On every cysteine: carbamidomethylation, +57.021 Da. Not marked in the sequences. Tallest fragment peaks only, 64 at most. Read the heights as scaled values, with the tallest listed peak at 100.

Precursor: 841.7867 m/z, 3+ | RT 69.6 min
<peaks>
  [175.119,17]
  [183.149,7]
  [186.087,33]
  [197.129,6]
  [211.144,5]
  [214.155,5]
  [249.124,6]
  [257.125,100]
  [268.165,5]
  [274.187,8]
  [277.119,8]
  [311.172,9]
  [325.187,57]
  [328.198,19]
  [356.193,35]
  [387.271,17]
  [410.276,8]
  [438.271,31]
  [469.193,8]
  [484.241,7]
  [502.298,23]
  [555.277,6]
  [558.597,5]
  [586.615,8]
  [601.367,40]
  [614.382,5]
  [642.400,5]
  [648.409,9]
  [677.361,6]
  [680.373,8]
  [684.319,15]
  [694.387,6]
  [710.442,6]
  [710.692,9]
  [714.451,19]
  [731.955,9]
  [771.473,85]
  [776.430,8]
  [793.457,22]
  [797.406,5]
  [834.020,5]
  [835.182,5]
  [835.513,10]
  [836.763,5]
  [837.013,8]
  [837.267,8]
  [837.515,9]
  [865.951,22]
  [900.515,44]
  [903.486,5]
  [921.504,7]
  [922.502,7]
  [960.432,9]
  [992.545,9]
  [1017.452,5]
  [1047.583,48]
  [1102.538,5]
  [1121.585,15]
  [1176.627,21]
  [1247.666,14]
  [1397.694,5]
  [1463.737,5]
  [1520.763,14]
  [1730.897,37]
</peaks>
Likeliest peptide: ANAVPVQIPIGSEAEFEGIVDLVR [0.99]
Calculated monoisotopic mass: 2522.3381 Da
Precursor error: +0.1 ppm
Intensity explained: 78%
Bonds covered: 18 of 23
Protein's organism: Synechocystis sp.
Measured neutral mass: 2522.338 Da
Residues the ladder does not order: A1-N2, P5-Q7, P9-I10, S12-E13
Fragment assignments: b3 at 257.125, y7 at 771.473, internal PVQ at 325.187, y9 at 1047.583, y8 at 900.515, y5 at 601.367, y16 at 1730.897, b4 at 356.193, b2 at 186.087, internal PVQI at 438.271, y4 at 502.298, y16++ at 865.951, b8 at 793.457, y10 at 1176.627, y6 at 714.451, a4 at 328.198, y1 at 175.119, y3 at 387.271, y11 at 1247.666, y14 at 1520.763, internal PVQIPI at 648.409, b8-NH3 at 776.430, b7 at 680.373, internal EF at 277.119, y2 at 274.187, y17++ at 922.502, internal IP-CO at 183.149, internal PIGSE at 484.241, internal EF-CO at 249.124, internal PIGSEA at 555.277, internal VP at 197.129, internal AVP at 268.165, internal IP at 211.144, y13 at 1463.737

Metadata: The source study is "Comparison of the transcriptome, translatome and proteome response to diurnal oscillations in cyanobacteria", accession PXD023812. Biological source: Synechocystis sp. PCC 6803 substr. GT-I. Sample conditions: strain: PCC 6803 substrain GT-I; material: cells; medium: BG-11; setting: turbidostat photobioreactor, artificial day-night light regime, 7% CO2. Proteins were digested with trypsin. The fragmentation method was HCD, and the measurements were made on Q Exactive HF.